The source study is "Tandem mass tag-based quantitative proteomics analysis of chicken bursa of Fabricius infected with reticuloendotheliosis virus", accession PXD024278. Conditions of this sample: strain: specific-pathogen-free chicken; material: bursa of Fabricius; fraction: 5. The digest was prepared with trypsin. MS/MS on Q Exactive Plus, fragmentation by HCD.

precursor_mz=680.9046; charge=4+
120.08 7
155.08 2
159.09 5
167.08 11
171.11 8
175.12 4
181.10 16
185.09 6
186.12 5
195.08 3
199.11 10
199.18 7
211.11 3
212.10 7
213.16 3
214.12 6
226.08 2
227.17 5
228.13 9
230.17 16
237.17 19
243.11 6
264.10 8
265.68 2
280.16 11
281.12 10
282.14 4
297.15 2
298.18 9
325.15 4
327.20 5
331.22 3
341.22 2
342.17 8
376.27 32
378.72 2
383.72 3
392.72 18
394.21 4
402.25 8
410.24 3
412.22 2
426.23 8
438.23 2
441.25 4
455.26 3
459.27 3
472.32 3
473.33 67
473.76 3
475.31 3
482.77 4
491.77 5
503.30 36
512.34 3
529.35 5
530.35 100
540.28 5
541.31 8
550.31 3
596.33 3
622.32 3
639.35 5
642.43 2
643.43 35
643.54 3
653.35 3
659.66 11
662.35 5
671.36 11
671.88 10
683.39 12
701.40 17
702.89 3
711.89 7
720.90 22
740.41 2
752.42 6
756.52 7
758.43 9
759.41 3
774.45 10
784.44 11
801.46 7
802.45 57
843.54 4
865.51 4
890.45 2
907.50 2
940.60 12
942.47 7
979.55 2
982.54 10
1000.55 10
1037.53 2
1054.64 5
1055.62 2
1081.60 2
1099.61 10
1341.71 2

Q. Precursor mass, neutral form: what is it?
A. 2719.589 Da, from (m/z − 1.00728) × 4.

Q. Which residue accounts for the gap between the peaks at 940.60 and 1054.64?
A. The residue matching the gap of 114.04 is asparagine (N), residue mass 114.04.

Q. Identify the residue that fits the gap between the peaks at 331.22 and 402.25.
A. The peaks are 71.03 apart, matching alanine (A) with residue mass 71.04.

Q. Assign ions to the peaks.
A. y1 +K(tmt) (376.27) | y2 +P (473.33) | y2++ (237.17) | y3 +G (530.35) | y3++ (265.68) | y4 +I (643.43) | y6 +SL (843.54) | y7 +P (940.60) | y8 +N (1054.64) | b1 +(tmt)-T (331.22) | b2 +A (402.25) | b3 +T (503.30) | b5 +PT (701.40) | b6 +T (802.45) | b8 +PT (1000.55) | b9 +V (1099.61) | b11 +QN (1341.71) | y3-H2O (512.34) | b5-H2O (683.39) | b6-H2O (784.44) | b8-H2O (982.54) | b9-H2O (1081.60) | a3 (475.31) | a6 (774.45) | internal-GP (155.08) | internal-PS-H2O (167.08) | internal-IG (171.11) | internal-TP-H2O (181.10) | internal-PS (185.09) | internal-NV-CO (186.12) | internal-TP (199.11) | internal-LI-CO (199.18) | internal-NP (212.10) | internal-VL (213.16) | internal-NV (214.12) | internal-LI (227.17) | internal-VQ (228.13) | internal-QN (243.11) | internal-PTV-H2O (280.16) | internal-PTV (298.18) | internal-NVL (327.20) | internal-LIN (341.22) | internal-INPS (412.22) | internal-PTVQ (426.23) | internal-VQNV (441.25) | internal-QNVL (455.26) | internal-PTVQN (540.28) | internal-PTVQNV (639.35) | whole tag (230.17)

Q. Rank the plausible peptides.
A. (tmt)-TATPTTPTVQNVLINPSLIGPK(tmt)
Estimated probability: 0.99
Could also be: none

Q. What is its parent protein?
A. TATA-box binding protein associated factor 9 (TAF9, A0A8V0ZAG4), residues 267 to 288.

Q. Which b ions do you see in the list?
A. b1, b2, b3, b5, b6, b8, b9 and b11.